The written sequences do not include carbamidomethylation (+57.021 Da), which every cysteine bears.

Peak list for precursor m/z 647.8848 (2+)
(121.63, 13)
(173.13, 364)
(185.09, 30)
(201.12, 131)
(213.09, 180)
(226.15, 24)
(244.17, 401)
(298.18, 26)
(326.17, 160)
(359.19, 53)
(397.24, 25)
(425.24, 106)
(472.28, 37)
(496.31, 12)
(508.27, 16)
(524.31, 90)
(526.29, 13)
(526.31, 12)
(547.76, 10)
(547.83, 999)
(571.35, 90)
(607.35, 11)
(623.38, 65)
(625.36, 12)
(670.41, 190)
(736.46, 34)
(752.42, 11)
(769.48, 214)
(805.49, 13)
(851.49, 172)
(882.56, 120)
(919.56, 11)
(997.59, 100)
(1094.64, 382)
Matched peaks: 173.13 is a2, 185.09 is internal PD-28, 201.12 is b2, 213.09 is internal PD, 226.15 is y2-18, 244.17 is y2, 298.18 is b3, 326.17 is internal LPD, 359.19 is y3, 425.24 is internal PDIV, 472.28 is y4, 508.27 is b5-18, 524.31 is internal PDIVV, 547.83 is y10^2, 571.35 is y5, 607.35 is b6-18, 623.38 is internal PDIVVV, 625.36 is b6, 670.41 is y6, 769.48 is y7, 805.49 is b8-18, 882.56 is y8, 997.59 is y9, 1094.64 is y10
Candidates, best first:
  SLPDIVVVLDPK: 99%
Elemental formula: C60H103N13O18; Monoisotopic mass: 1293.7544 Da; Precursor error: +0.5 ppm; Intensity explained: 92%; Bond coverage: 9 of 11; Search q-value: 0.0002; Taxon: Schizosaccharomyces pombe; Measured neutral mass: 1293.755 Da; Order taken from the database: S1-L2, P11-K12

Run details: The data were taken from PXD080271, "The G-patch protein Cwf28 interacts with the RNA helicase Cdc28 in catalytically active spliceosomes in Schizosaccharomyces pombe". This one is from Schizosaccharomyces pombe. Experimental condition: strain: h- cwf28-TAP::KanMX4; genotype: Cwf28 C-terminally TAP-tagged; material: tandem affinity purification eluate from cells; treatment: bait: Cwf28-TAP; medium: YE + 5S, 32 °C; extract: tandem affinity purification, tryptic digest. Protease used: trypsin. Run on LTQ Orbitrap Elite, fragmented with HCD.